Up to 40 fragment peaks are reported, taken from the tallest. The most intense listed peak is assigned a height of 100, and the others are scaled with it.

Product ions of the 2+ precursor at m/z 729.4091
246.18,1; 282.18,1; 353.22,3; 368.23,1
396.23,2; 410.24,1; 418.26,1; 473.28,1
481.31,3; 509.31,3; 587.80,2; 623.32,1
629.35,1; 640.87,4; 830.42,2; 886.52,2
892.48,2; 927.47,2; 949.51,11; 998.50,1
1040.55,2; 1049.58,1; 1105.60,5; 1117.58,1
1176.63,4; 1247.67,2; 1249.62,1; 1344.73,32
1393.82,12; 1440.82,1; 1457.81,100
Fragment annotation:
- 246.18: y(2) +VK
- 418.26: y(4) +AT
- 892.48: y(8)
- 949.51: y(9) +G
- 1105.60: y(11) +GV
- 1176.63: y(12) +A
- 1247.67: y(13) +A
- 1344.73: y(14) +P
- 282.18: b(3) +LPA
- 353.22: b(4) +A
- 410.24: b(5) +G
- 509.31: b(6) +V
- 927.47: b(10)
- 1040.55: b(11) +L
- 481.31: a(6)
- 1457.81: p
Shortlist:
1) LPAAGVGDM[Oxidation]VLATVK: near certain
Molecular formula: C64H112N16O20S
Calculated monoisotopic mass: 1456.7960 Da
Explained intensity: 83%
Backbone bonds with an ion: 10 of 14
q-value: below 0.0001
Species: Phytophthora nicotianae
Order not shown by the fragments: D8-V10, A12-T13, V14-K15

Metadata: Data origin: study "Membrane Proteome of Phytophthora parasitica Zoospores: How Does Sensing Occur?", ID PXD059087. The biological material was derived from Phytophthora nicotianae. Digestion enzyme: trypsin. Measured on timsTOF Pro.